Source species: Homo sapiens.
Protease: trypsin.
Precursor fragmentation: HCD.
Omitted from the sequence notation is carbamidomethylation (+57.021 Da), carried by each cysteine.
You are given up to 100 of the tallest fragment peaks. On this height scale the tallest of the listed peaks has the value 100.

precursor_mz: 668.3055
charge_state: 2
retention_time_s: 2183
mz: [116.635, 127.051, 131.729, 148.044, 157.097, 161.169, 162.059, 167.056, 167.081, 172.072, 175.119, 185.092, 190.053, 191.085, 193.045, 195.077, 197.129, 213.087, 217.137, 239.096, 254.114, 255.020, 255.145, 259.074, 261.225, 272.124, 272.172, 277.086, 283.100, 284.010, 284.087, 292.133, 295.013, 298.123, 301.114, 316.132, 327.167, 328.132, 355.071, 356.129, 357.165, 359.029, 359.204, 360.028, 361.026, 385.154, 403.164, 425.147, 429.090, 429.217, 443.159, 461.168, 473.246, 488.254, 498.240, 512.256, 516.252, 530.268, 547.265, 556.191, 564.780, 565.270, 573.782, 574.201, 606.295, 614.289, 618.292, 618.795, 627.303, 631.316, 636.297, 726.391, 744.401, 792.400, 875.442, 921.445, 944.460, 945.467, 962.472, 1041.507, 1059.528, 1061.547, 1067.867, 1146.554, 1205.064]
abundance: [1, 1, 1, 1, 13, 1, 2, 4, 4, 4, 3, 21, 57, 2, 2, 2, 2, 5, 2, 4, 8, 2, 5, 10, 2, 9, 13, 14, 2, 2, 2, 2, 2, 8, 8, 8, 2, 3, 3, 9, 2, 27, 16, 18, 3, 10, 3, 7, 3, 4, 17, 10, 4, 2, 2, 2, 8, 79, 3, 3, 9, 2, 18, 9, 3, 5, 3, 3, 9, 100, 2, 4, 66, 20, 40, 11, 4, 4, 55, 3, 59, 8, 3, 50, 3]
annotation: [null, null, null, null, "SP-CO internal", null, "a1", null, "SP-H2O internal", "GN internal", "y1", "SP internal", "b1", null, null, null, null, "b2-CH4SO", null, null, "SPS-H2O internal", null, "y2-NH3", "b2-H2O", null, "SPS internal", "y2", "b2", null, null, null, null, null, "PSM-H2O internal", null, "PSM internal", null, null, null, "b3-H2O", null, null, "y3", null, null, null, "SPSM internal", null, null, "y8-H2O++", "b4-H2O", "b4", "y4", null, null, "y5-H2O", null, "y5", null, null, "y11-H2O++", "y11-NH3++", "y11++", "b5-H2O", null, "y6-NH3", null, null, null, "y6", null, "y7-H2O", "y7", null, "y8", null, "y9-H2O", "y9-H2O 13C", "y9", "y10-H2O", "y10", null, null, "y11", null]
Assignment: [Acetyl]-M[Oxidation]SPSMLTGNSPR, 99%
PTMs: acetylation on the N-terminus and oxidation on M1
Monoisotopic mass: 1334.5959 Da
Precursor mass error: +0.4 ppm
Intensity explained: 78%
Bonds covered: 11 of 11
From protein: Spermatogenesis-associated serine-rich protein 1 (SPATS1, Q496A3)
Species: Homo sapiens
Observed mass: 1334.596 Da
Residues whose order the peaks leave open: none